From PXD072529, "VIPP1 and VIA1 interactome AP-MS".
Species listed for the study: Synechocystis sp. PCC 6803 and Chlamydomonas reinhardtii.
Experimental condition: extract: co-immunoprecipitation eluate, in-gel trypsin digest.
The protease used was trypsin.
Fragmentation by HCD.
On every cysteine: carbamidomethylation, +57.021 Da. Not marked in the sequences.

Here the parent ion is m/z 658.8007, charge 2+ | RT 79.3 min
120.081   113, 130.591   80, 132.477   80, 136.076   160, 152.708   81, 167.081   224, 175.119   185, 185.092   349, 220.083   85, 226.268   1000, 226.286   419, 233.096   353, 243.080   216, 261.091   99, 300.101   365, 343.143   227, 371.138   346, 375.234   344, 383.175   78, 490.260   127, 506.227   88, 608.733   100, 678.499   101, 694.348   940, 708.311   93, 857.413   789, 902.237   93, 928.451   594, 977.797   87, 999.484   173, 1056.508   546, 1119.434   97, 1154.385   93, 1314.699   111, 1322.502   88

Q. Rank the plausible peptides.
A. EMGAAYGFDLSR (near certain, 99%)

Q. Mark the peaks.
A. 694.35 = y6; 857.41 = y7; 928.45 = y8; 1056.51 = y10; 300.10 = b3-18; 233.10 = a2; 371.14 = b4-18; 375.23 = y3; 243.08 = b2-18; 175.12 = y1; 999.48 = y9; 136.08 = imm Y; 490.26 = y4; 120.08 = imm F; 261.09 = b2

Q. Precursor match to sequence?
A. The error is +0.1 ppm relative to the theoretical m/z of 658.8006.

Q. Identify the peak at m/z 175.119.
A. It is y1 at m/z 175.119: the last residue (R), charge 1+.

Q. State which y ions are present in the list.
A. y1, y3, y4, y6, y7, y8, y9 and y10.